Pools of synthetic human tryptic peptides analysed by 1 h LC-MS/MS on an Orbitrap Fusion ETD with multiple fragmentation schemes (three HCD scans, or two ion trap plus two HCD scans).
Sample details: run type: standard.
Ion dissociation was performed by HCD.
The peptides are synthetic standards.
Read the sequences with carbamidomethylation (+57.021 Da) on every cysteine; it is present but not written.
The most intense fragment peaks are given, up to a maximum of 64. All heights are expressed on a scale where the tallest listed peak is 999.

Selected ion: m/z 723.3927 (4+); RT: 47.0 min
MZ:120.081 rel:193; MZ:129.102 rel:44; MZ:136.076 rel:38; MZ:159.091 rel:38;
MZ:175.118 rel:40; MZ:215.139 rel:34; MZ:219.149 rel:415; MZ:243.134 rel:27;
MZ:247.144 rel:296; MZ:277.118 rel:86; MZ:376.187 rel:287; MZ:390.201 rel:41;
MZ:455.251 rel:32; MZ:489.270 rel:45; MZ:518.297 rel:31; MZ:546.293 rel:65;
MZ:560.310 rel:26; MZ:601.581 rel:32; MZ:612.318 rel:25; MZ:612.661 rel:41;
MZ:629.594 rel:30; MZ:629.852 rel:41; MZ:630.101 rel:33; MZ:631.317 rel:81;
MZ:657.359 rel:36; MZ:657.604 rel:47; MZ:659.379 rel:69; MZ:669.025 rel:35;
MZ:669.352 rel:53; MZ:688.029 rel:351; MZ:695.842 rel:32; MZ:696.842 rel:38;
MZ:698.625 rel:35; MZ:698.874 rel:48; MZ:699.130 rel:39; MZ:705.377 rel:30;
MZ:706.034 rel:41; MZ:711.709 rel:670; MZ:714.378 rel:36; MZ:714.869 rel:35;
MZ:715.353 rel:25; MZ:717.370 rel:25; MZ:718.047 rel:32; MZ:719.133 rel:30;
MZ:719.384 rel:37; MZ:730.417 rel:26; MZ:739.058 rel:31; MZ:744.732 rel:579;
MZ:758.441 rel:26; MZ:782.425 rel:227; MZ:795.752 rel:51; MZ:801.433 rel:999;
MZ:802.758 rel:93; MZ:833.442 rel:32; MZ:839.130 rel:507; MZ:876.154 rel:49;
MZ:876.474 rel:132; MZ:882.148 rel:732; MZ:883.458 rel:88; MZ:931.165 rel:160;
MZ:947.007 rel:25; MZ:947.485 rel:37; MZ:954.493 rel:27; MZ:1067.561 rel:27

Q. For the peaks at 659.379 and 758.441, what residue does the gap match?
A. Observed difference: 99.062. Matching residue: valine (V). Residue mass: 99.068.

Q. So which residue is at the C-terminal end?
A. Arginine, written R.

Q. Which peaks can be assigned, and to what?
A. 801.43 is y22+++, 882.15 is y24+++, 711.71 is y19+++, 744.73 is y20+++, 839.13 is y23+++, 219.15 is a2, 688.03 is y18+++, 247.14 is b2, 376.19 is b3, 782.43 is y21+++, 120.08 is immonium F, 931.17 is y25+++, 277.12 is internal FE, 659.38 is b6, 546.29 is b5, 795.75 is b22+++, 698.87 is y25++++ 13C, 489.27 is b4, 390.20 is internal FEL, 175.12 is y1, 699.13 is y25++++ 13C2, 136.08 is immonium Y, 719.38 is p-NH3++++ 13C, 698.63 is y25++++, 669.03 is y17+++, 215.14 is internal EL-CO, 833.44 is b23+++, 518.30 is a5, 629.59 is y23++++, 719.13 is p-NH3++++, 243.13 is internal EL, 758.44 is b7, 717.37 is b14-NH3++, 612.32 is y15+++

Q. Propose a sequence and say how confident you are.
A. VFELGLVAGLGHQEFARPSRGYLAFR - firm, 99%